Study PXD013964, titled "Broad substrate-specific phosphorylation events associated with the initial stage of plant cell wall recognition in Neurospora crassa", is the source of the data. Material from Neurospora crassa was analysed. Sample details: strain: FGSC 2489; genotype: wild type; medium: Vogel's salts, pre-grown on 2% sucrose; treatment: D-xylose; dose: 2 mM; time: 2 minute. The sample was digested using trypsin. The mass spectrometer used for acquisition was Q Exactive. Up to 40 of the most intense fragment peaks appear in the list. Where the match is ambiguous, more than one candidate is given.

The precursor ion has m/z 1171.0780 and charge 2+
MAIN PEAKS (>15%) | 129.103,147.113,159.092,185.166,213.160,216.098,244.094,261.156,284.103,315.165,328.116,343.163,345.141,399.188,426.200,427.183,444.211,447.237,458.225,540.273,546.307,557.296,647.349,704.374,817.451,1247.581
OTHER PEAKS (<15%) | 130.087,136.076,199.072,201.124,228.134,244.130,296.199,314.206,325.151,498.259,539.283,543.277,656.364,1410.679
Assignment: IVTNEVQFYNSNDLGTVWNK 99%
Mods: none
Formula: C105H157N27O34
Mass error: +1.2 ppm
Intensity explained: 86%
Cleavages seen: 13 of 19
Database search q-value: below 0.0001
Protein's organism: Neurospora crassa
Observed mass: 2340.141 Da
Labelled peaks:
147.113,y1
261.156,y2
447.237,y3
546.307,y4
647.349,y5
704.374,y6
817.451,y7
1247.581,y11
1410.679,y12
213.160,b2
314.206,b3
557.296,b5
656.364,b6
129.103,y1-H2O
130.087,y1-NH3
244.130,y2-NH3
296.199,b3-H2O
539.283,b5-H2O
540.273,b5-NH3
185.166,a2
201.124,internal VT
216.098,internal TN
228.134,internal VQ
244.094,internal NE
315.165,internal VTN
325.151,internal NEV-H2O
343.163,internal NEV
345.141,internal TNE
444.211,internal VTNE
136.076,Y immonium
159.092,W immonium